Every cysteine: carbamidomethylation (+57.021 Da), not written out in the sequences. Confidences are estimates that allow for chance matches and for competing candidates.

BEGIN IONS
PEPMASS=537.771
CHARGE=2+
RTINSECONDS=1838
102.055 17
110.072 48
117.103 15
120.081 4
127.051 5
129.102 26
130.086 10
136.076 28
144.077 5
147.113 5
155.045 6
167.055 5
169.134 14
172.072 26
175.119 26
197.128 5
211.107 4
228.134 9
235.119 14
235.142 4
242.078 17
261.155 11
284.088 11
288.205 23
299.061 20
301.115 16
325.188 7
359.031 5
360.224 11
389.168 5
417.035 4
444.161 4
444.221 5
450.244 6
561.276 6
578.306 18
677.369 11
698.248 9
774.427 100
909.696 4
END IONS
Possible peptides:
* NGEPVQFQR (confidence 99%)
Calculated mass: 1073.5254 Da
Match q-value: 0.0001
From protein: AAA family ATPase (FUT82_07775, A0A0B7GPG1)
Peaks accounted for:
- 102.055: Imm-E
- 120.081: Imm-F
- 144.077: a2
- 155.045: b2-NH3
- 169.134: internal PV-CO
- 172.072: b2
- 175.119: y1
- 197.128: internal PV
- 228.134: internal VQ
- 284.088: b3-NH3
- 301.115: b3
- 325.188: internal PVQ
- 450.244: y3
- 561.276: y4-NH3
- 578.306: y4
- 677.369: y5
- 774.427: y6

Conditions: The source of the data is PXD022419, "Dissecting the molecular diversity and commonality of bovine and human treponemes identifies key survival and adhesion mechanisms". Conditions of this sample: material: cell pellet. Proteins were proteolysed with trypsin. The measurements were made on Q Exactive.